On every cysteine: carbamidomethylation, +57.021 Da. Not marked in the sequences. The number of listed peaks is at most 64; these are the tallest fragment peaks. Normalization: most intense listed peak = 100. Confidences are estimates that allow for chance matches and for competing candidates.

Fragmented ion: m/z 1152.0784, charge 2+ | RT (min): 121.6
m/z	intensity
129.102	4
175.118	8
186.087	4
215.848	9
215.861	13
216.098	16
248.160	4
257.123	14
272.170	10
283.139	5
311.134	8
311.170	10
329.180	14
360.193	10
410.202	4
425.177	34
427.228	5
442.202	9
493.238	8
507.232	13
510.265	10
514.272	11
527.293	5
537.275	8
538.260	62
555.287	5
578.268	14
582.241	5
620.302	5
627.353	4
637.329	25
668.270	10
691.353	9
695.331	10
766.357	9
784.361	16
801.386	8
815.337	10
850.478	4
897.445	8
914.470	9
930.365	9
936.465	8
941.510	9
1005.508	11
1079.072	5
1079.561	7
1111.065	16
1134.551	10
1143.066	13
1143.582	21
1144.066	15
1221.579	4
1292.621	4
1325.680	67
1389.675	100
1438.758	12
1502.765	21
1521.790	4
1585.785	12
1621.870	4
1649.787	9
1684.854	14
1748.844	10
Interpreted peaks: 1389.675 y15; 1325.680 y15-CH4SO; 538.260 b6-NH3; 425.177 b5-NH3; 637.329 b7-NH3; 1502.765 y16; 216.098 internal GTG; 784.361 b8-NH3; 578.268 y6; 329.180 internal GTGI; 1684.854 y18-CH4SO; 257.123 b3; 507.232 y5; 1143.066 precursor-H2O++; 1438.758 y16-CH4SO; 1585.785 y17-CH4SO; 514.272 y6-CH4SO; 1134.551 y12; 360.193 internal IVM(+15.99); 1748.844 y18; 695.331 y15++; 691.353 y7; 442.202 b5; 1649.787 y17; 914.470 b9; 175.118 y1; 897.445 b9-NH3; 801.386 b8; 537.275 b6-H2O; 311.134 b4-NH3; 527.293 a6; 555.287 b6; 1292.621 y14; 850.478 b9-CH4SO; 627.353 y7-CH4SO; 1221.579 y13; 186.087 b2
Peptide candidates: {"QGAANIVM(+15.99)LPASDGTGIIAGGAM(+15.99)R": "99%"}
Intensity explained: 72%
Bonds covered: 14 of 23
Measured neutral mass: 2302.142 Da

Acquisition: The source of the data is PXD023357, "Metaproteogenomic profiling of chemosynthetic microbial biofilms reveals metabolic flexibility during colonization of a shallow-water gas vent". The proteins were cleaved with trypsin.